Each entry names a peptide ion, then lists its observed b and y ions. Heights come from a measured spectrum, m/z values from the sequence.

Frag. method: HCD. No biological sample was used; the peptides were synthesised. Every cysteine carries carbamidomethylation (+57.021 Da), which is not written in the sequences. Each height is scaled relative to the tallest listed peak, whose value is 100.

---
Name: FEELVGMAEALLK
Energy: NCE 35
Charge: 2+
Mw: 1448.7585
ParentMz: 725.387
masses: [147.11,260.20,277.12,373.28,406.16,444.32,519.24,573.36,618.31,644.40,775.44,832.46,931.53,1044.61,1173.65]
heights: [20,16,100,12,84,16,21,8,3,15,9,84,37,11,16]
assignment: ["y1","y2","b2","y3","b3","y4","b4","y5","b5","y6","y7","y8","y9","y10","y11"]

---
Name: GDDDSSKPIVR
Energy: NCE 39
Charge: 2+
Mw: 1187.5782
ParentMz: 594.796
masses: [173.06,175.12,274.19,288.08,306.71,350.23,387.27,393.75,403.11,451.26,484.32,490.14,508.77,566.29,612.42,699.45,786.48,901.51,1016.54]
heights: [19,31,7,10,2,1,4,5,3,5,100,2,5,2,19,24,21,8,5]
assignment: ["b2","y1","y2","b3","y5++","y6++","y3","y7++","b4","y8++","y4","b5","y9++","y10++","y5","y6","y7","y8","y9"]

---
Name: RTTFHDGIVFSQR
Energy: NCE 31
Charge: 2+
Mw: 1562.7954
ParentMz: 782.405
masses: [175.12,303.18,408.19,464.74,506.27,758.36,806.45,921.48,928.46,1027.53,1058.54,1174.60,1389.69,1407.70]
heights: [62,7,5,7,5,81,100,12,5,9,8,8,13,12]
assignment: ["y1","y2","b7++","b8++","b4","b6","y7","y8","b8","b9","y9","b10","b12","y12"]

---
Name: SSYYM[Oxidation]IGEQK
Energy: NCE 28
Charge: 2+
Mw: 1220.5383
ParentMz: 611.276
masses: [147.11,175.07,275.17,338.13,361.18,404.21,442.71,461.24,501.20,524.24,567.76,574.32,648.23,721.35,761.32,884.42,947.38,1047.48,1134.51]
heights: [12,24,16,18,2,8,20,61,6,51,5,52,9,75,4,100,1,38,3]
assignment: ["y1","b2","y2","b3","y6++","y3","y7++","y4","b4","y8++","y9++","y5","b5","y6","b6","y7","b8","y8","y9"]

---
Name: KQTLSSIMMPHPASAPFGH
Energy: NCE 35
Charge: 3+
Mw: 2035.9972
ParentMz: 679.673
masses: [156.08,213.10,229.11,257.16,358.21,360.17,392.19,445.24,457.22,460.72,471.29,509.25,528.26,615.29,640.29,686.33,755.38,758.44,783.38,783.86,889.48,920.44,1017.49,1020.52,1148.53,1279.57]
heights: [100,19,2,4,2,3,4,1,24,2,2,3,4,10,2,3,2,5,28,3,6,3,10,6,2,2]
assignment: ["y1","y2","y4++","b2","b3","y3","y8++","b8++","y4","y9++","b4","y10++","y5","y6","y12++","y7","b14++","b7","y8","y15++","b8","y9","y10","b9","y11","y12"]

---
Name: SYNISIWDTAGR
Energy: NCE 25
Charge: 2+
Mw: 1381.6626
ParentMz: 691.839
masses: [175.12,232.14,251.10,303.18,365.15,404.23,453.23,478.23,509.77,519.25,565.26,566.79,648.32,678.35,705.33,818.42,864.43,905.45,1018.53,1080.50,1132.57]
heights: [2,4,16,3,50,9,1,15,1,17,7,3,1,2,62,27,1,100,16,1,16]
assignment: ["y1","y2","b2","y3","b3","y4","y8++","b4","y9++","y5","b5","y10++","y11++","b6","y6","y7","b7","y8","y9","b9","y10"]

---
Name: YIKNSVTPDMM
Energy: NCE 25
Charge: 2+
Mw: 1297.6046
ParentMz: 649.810
masses: [150.06,277.15,281.10,353.20,396.13,403.72,405.25,452.25,493.18,509.76,511.74,519.29,568.28,575.28,594.23,606.32,693.29,705.39,780.33,806.44,894.37,903.49,1018.52,1022.46,1135.55,1149.56]
heights: [19,15,28,1,3,3,2,1,100,26,1,4,1,8,34,3,1,20,1,51,1,1,28,34,2,8]
assignment: ["y1","b2","y2","b6++","y3","b7++","b3","b8++","y4","b9++","y9++","b4","y10++","b10++","y5","b5","y6","b6","y7","b7","y8","b8","b9","y9","y10","b10"]

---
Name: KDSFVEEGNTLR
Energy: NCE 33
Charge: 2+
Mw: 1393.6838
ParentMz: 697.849
masses: [175.12,244.13,288.20,331.16,389.25,478.23,503.29,560.32,577.30,689.36,706.34,818.40,835.38,917.47,1006.45,1064.54,1151.57,1266.60]
heights: [22,30,4,12,2,5,2,41,8,61,5,100,2,77,4,35,72,60]
assignment: ["y1","b2","y2","b3","y3","b4","y4","y5","b5","y6","b6","y7","b7","y8","b9","y9","y10","y11"]

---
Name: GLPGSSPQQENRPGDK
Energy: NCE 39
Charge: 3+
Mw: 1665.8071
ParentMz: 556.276
masses: [147.11,171.11,262.14,319.16,343.68,416.21,472.23,536.26,572.32,584.79,628.30,671.82,686.36,700.33,748.86,815.40,943.46,1071.52,1168.57,1255.60,1342.63,1399.66]
heights: [24,15,5,5,5,33,3,11,9,100,24,10,34,39,15,43,54,14,34,4,2,4]
assignment: ["y1","b2","y2","y3","y6++","y4","y8++","y9++","y5","y10++","y11++","y12++","y6","y13++","y14++","y7","y8","y9","y10","y11","y12","y13"]

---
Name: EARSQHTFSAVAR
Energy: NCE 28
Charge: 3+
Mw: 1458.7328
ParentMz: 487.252
masses: [175.12,246.16,325.68,345.22,355.17,376.21,405.70,416.26,444.74,479.23,503.29,522.75,558.27,572.28,607.80,630.33,643.32,650.36,665.85,709.34,751.41,810.39]
heights: [10,4,2,9,63,5,84,20,8,14,100,9,7,34,4,1,2,100,1,30,56,1]
assignment: ["y1","y2","y6++","y3","b6++","y7++","b7++","y4","y8++","b8++","y5","b9++","b10++","b5","b11++","y11++","b12++","y6","y12++","b6","y7","b7"]

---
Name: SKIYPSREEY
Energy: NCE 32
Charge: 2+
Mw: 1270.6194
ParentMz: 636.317
masses: [182.08,216.13,329.22,390.68,472.21,481.26,492.28,545.78,592.80,596.27,683.30,780.35,832.47,943.42,961.51,1056.50,1090.55]
heights: [3,54,31,4,1,1,10,1,3,2,5,100,1,85,1,58,1]
assignment: ["y1","b2","b3","y6++","y7++","b8++","b4","b9++","y9++","y4","y5","y6","b7","y7","b8","y8","b9"]